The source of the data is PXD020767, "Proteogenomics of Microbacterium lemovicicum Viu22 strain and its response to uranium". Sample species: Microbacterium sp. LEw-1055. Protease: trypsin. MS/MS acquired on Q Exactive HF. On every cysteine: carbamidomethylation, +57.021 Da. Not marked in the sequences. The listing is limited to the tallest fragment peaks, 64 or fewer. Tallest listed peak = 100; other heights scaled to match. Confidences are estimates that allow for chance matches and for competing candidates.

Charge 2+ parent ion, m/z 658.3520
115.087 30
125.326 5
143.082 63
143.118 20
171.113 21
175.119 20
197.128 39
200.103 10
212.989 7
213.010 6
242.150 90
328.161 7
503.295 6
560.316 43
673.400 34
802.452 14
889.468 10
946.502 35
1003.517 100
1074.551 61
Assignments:
m/z 1003.517: y10
m/z 242.150: b3
m/z 143.082: b2
m/z 1074.551: y11
m/z 560.316: y5
m/z 946.502: y9
m/z 673.400: y6
m/z 115.087: a2
m/z 171.113: int. AV
m/z 143.118: int. AV-CO
m/z 175.119: y1
m/z 802.452: y7
m/z 889.468: y8
m/z 503.295: y4
Call: AAVAGGSELGTQVR
Estimated confidence: 0.99
Mods: none
Theoretical neutral mass: 1314.6892 Da
Precursor mass error: +0.2 ppm
Backbone bonds with an ion: 10 of 13
Residues the ladder does not order: T11-V13